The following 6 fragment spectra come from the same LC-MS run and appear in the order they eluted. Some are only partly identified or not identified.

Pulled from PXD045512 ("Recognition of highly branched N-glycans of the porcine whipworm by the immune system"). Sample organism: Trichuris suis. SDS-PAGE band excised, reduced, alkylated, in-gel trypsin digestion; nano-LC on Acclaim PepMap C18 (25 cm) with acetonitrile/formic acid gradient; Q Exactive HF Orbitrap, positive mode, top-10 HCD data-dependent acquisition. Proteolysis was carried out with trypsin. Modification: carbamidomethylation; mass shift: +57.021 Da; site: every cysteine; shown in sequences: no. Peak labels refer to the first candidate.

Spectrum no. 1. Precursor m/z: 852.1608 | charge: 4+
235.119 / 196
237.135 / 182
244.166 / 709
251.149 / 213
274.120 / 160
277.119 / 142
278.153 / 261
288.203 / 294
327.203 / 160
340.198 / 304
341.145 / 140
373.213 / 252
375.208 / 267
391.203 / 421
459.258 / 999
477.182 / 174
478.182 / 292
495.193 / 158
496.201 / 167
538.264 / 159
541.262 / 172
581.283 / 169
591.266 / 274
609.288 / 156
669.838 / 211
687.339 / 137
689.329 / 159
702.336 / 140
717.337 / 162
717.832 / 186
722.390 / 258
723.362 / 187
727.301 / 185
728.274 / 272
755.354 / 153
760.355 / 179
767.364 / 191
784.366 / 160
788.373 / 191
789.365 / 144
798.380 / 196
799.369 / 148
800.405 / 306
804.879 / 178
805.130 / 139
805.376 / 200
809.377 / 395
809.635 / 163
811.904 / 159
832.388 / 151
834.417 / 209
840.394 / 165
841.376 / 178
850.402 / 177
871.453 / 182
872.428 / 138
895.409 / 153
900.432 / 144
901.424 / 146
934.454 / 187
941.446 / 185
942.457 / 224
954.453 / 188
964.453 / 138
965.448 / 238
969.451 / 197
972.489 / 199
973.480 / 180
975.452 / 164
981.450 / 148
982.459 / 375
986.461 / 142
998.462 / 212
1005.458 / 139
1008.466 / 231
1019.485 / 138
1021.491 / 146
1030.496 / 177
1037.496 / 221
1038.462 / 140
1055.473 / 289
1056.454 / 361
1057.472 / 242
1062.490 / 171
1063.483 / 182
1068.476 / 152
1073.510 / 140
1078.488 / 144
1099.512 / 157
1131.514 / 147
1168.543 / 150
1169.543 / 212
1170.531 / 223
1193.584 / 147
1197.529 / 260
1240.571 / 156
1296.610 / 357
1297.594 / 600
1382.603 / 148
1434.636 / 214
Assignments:
mz,ion
278.15,y2 +MK
727.30,y6
840.39,y7 +I
1056.45,y9 +N(deam)T
1169.54,y10 +L
1240.57,y11 +A
1297.59,y12 +G
1434.64,y13 +H
717.83,y13²⁺
767.36,y14²⁺ +V
1005.46,y18²⁺
1131.51,y20²⁺ +HD
965.45,y26³⁺
1078.49,y29³⁺ +PNK
872.43,b16²⁺
986.46,b18²⁺ +EV
1038.46,y9-H2O
1099.51,y20-CH4SO²⁺
Top candidate: TAPNKFEALATHDTM(ox)VEVHGALN(deam)TIACSMMK
Estimated confidence: 0.60
Lower-ranked matches: TAPNKFEALATHDTM(ox)VEVHGALNTIACSMMK isolated at M+1 - 0.20

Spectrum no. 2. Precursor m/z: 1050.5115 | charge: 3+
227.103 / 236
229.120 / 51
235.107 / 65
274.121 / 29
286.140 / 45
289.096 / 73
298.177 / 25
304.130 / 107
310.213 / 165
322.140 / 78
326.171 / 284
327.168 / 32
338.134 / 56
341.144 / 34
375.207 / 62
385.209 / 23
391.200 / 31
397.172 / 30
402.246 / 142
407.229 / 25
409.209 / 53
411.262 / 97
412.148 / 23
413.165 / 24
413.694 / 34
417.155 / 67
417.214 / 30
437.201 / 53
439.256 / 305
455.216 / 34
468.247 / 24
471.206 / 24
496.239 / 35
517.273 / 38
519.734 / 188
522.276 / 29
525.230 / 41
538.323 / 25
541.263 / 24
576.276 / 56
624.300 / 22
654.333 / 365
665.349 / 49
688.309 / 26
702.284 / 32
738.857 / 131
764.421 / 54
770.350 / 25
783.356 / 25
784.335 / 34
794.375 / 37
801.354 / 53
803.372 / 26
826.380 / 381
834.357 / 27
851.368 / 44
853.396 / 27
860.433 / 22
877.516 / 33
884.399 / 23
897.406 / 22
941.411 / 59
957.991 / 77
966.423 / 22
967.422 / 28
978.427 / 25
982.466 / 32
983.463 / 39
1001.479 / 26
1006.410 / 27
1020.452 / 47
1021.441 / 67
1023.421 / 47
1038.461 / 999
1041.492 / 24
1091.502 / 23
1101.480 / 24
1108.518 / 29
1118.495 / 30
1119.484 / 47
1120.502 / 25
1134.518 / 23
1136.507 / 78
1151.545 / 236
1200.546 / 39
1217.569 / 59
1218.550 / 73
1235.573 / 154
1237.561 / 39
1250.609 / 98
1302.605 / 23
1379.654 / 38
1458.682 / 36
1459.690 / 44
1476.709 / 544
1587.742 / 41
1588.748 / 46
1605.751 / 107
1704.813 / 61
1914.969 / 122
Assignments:
mz,ion
402.25,y3 +LNR
517.27,y4 +D
654.33,y5 +H
826.38,y7 +GD
413.69,y7²⁺
941.41,y8 +D
471.21,y8²⁺
1038.46,y9 +P
519.73,y9²⁺
1151.55,y10 +L
576.28,y10²⁺
1250.61,y11 +V
1379.65,y12 +E
1476.71,y13 +P
738.86,y13²⁺
1605.75,y14 +E
803.37,y14²⁺
1704.81,y15 +V
1914.97,y17 +PI
235.11,b2 +YA
322.14,b3 +S
851.37,b7
1023.42,b9 +N(deam)G
1136.51,b10 +L
1235.57,b11 +V
1020.45,y9-H2O
1021.44,y9-NH3
1134.52,y10-NH3
1459.69,y13-NH3
1587.74,y14-H2O
794.38,y14-H2O²⁺
304.13,b3-H2O
417.21,b4-H2O
1118.50,b10-H2O
1119.48,b10-NH3
1217.57,b11-H2O
1218.55,b11-NH3
227.10,int. EP
229.12,int. VE
274.12,int. IC
286.14,int. N(deam)GL
289.10,int. CQ
310.21,int. LVP
326.17,int. VEP
385.21,int. N(deam)GLV
417.16,int. CQQ
439.26,int. PIVE
455.22,int. VEPE
665.35,int. PIVEPE
1588.75,y14-H2O+i
Top candidate: YASICQQN(deam)GLVPIVEPEVLPDGDHDLNR
Estimated confidence: 0.85
Species: Trichuris suis
Order not fixed by the main ion series: Y1-A2, I4-Q7, N8-G9, P12-I13, G22-D23, L26-R28

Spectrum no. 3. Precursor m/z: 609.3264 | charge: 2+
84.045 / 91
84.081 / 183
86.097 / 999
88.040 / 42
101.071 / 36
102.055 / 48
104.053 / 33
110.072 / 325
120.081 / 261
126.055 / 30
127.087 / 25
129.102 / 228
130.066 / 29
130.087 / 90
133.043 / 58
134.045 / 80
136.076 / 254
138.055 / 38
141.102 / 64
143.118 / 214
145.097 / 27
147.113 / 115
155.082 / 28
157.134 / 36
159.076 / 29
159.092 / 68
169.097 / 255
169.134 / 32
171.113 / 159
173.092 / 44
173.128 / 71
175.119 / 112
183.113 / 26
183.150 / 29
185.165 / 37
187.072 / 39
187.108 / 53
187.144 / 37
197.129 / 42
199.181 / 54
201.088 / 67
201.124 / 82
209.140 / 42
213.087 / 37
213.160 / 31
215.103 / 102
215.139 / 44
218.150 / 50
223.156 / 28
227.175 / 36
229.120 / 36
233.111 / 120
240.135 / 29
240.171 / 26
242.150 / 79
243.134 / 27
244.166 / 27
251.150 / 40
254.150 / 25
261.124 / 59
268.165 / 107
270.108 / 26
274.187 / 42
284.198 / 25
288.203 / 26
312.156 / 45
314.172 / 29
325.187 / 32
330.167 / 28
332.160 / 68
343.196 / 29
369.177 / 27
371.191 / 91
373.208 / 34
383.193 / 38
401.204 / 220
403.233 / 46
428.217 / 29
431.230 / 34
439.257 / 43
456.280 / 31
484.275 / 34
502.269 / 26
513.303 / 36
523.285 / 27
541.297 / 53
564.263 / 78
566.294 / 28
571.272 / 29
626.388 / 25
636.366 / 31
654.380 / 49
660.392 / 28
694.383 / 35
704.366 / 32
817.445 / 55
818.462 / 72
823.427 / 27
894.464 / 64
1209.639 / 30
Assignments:
mz,ion
134.05,y1 +D
233.11,y2 +V
401.20,y4 +PA
564.26,y5 +Y
171.11,b2 +GI
242.15,b3 +A
371.19,b4 +E
484.28,b5 +L
541.30,b6 +G
654.38,b7 +I
817.45,b8 +Y
215.10,y2-H2O
383.19,y4-H2O
523.29,b6-H2O
636.37,b7-H2O
143.12,a2
343.20,a4
456.28,a5
513.30,a6
626.39,a7
268.17,int. PAV
284.20,int. LGI
314.17,int. IAE
332.16,int. YPA
431.23,int. GIYP
84.05,Imm-E-H2O
86.10,Imm-L/I
88.04,Imm-D
102.06,Imm-E
136.08,Imm-Y
Top candidate: GIAELGIYPAVD
Estimated confidence: 0.99
Order not fixed by the main ion series: G1-I2, P9-A10

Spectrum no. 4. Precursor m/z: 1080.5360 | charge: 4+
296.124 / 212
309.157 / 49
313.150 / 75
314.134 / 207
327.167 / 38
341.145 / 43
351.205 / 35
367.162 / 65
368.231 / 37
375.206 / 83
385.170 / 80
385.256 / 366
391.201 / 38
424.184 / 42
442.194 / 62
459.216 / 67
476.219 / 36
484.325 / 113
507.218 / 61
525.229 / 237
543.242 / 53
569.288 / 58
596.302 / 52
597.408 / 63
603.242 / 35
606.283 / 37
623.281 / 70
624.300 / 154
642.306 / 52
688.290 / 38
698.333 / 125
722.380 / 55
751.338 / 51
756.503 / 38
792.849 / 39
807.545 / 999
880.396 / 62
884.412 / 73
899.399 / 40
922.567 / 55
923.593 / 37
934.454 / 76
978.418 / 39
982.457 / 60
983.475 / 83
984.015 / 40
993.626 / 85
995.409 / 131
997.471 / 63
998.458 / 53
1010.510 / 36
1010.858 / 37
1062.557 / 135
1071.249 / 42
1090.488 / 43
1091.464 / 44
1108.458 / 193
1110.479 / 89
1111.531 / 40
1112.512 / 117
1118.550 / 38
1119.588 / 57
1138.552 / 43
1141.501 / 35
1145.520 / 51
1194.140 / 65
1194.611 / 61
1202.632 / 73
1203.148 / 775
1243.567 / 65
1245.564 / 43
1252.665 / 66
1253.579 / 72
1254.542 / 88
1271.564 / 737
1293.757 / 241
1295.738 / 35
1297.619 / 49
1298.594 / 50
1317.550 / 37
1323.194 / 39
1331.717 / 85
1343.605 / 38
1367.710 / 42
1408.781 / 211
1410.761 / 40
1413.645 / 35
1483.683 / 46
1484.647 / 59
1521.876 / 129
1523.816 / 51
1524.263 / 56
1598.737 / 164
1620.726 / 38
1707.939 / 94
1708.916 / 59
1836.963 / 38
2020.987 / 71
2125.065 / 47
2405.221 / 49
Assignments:
mz,ion
385.26,y3 +PLR
484.33,y4 +V
597.41,y5 +L
807.55,y7 +PI
922.57,y8 +D
993.63,y9 +A
1293.76,y12 +GKD
1408.78,y13 +N(deam)
1521.88,y14 +L
1707.94,y15 +W
1836.96,y16 +E
1062.56,y19²⁺ +SAE
1203.15,y22²⁺ +PAI
1252.67,y23²⁺ +V
1331.72,y25²⁺ +GT
1523.82,y29²⁺
476.22,b4
623.28,b5 +F
751.34,b6 +Q
880.40,b7 +E
995.41,b8 +D
1271.56,b10 +LY
792.85,b13²⁺ +PDT
368.23,y3-NH3
1010.51,y18-NH3²⁺
1194.14,y22-H2O²⁺
1194.61,y22-NH3²⁺
1323.19,y25-NH3²⁺
327.17,b3-H2O
1090.49,b9-H2O
1091.46,b9-NH3
1254.54,b10-NH3
1243.57,a10
296.12,int. PDT-H2O
314.13,int. PDT
385.17,int. PDTA
442.19,int. PDTAG
543.24,int. PDTAGT
Top candidate: KSEMFQEDLYPDTAGTVPAISAEEWLN(deam)GKDADPILVPLR isolated at M+2
Estimated confidence: 0.90
Order not fixed by the main ion series: K1-M4, L9-Y10, P11-T13, G15-T16, P18-I20, S21-E23, G28-D30, P33-I34, P37-R39

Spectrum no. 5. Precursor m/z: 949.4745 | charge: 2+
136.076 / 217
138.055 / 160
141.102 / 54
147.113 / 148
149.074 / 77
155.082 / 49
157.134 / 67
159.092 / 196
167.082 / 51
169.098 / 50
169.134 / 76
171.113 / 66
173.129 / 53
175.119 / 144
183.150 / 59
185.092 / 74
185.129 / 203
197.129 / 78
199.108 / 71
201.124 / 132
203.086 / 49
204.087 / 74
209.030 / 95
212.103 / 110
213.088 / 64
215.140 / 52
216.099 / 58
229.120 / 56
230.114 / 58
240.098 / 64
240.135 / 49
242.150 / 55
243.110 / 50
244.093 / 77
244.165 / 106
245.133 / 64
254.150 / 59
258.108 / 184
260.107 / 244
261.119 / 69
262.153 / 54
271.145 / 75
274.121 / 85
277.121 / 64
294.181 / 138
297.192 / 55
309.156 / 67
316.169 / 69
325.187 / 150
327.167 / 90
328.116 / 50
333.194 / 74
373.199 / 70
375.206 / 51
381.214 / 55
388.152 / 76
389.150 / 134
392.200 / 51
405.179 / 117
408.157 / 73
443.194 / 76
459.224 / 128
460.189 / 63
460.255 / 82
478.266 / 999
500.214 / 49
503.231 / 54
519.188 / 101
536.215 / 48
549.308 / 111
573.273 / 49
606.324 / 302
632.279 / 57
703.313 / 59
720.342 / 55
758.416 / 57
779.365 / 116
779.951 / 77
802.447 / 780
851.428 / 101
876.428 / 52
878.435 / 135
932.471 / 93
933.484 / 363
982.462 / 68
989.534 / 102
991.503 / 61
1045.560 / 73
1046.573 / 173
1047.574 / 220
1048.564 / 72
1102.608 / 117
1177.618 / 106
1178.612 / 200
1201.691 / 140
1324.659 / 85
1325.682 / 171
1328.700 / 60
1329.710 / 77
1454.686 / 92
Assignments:
mz,ion
147.11,y1 +K
294.18,y2 +F
381.21,y3 +S
478.27,y4 +P
549.31,y5 +A
606.32,y6 +G
802.45,y8 +PV
933.48,y9 +M
1046.57,y10 +L
1177.62,y11 +M
185.13,b2 +LA
316.17,b3 +M
573.27,b5 +QE
720.34,b6 +F
460.26,y4-H2O
703.31,b6-NH3
157.13,a2
254.15,int. PVG
325.19,int. PVGA
389.15,int. MQE
392.20,int. FML
405.18,int. QEF
408.16,int. EFM
460.19,int. AMQE
536.22,int. MQEF
1047.57,y10+i
1178.61,y11+i
Top candidate: LAMQEFMLMPVGAPSFK isolated at M+1
Estimated confidence: 0.99
Order not fixed by the main ion series: L1-A2, Q4-E5, P10-V11

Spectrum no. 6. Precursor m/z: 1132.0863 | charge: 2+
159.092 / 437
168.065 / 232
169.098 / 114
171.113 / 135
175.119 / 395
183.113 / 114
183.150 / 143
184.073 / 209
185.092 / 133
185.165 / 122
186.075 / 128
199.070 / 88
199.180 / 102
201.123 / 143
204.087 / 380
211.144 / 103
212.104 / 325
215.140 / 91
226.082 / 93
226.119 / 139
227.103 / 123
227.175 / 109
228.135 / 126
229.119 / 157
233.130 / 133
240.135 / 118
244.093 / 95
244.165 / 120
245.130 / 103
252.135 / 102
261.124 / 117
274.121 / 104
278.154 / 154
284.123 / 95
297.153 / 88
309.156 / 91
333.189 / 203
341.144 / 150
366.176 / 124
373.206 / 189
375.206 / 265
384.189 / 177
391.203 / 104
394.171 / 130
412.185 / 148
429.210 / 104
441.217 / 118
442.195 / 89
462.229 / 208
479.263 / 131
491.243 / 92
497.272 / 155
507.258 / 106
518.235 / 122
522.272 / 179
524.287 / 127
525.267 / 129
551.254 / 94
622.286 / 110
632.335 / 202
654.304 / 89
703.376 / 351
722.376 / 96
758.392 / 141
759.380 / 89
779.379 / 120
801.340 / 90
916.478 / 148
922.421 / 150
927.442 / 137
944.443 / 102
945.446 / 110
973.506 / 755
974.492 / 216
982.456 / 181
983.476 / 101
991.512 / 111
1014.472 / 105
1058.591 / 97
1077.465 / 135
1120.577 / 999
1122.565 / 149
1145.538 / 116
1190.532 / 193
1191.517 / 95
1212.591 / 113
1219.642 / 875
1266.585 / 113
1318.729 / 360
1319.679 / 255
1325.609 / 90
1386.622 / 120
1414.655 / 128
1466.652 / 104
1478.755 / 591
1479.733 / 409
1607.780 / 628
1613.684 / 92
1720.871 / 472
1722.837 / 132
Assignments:
mz,ion
175.12,y1 +R
333.19,y3 +AS
462.23,y4 +E
632.34,y6 +GL
703.38,y7 +A
916.48,y9 +NV
973.51,y10 +G
1120.58,y11 +F
1219.64,y12 +V
1318.73,y13 +V
1478.76,y14 +C
1607.78,y15 +E
1720.87,y16 +L
171.11,b2 +LG
228.14,b3 +G
429.21,b5 +NS
944.44,b9
412.19,b5-NH3
524.29,b6-H2O
525.27,b6-NH3
1122.57,precursor-H2O²⁺
183.11,int. SL-H2O
199.18,int. LL-CO
201.12,int. SL
227.18,int. LL
945.45,b9+i
Top candidate: LGGNSLLECVVFGNVAGLEASR isolated at M+1
Estimated confidence: 0.99
Species: Trichuris suis
Order not fixed by the main ion series: L1-G2, N4-S5, N14-V15, G17-L18, A20-S21